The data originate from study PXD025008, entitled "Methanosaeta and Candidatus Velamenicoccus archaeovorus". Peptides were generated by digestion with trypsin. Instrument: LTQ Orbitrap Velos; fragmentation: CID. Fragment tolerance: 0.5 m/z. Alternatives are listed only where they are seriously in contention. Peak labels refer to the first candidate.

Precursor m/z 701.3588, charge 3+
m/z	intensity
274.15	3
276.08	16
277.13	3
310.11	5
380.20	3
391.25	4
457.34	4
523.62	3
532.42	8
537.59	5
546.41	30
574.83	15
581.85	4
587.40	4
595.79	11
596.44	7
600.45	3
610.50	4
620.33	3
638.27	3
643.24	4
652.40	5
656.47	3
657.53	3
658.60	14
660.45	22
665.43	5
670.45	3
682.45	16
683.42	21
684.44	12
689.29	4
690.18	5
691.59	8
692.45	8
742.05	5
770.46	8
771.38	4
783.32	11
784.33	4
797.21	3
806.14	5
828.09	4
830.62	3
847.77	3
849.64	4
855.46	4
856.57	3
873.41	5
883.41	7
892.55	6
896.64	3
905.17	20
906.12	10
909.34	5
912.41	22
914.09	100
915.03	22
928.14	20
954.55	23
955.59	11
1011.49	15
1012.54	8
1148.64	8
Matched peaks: 914.09: b(16)++; 546.41: b(10)++; 954.55: b(9); 912.41: y(7); 660.45: b(12)++; 905.17: b(16)-H2O++; 276.08: y(2); 574.83: y(9)++; 1011.49: y(8); 658.60: y(17)+++ or y(11)-NH3++; 595.79: b(11)++; 783.32: y(6); 955.59: b(9) isotope; 770.46: b(7); 1012.54: y(8) isotope; 1148.64: y(9); 742.05: b(13)++; 610.50: y(10)++; 784.33: y(6) isotope; 391.25: y(3); 656.47: b(6); 620.33: y(5)
Interpretation: ERGVTINIAHVEYQTDTR 99%
PTMs: none; Calculated monoisotopic mass: 2101.0552 Da; Backbone bonds with an ion: 10 of 17; Observed mass: 2101.055 Da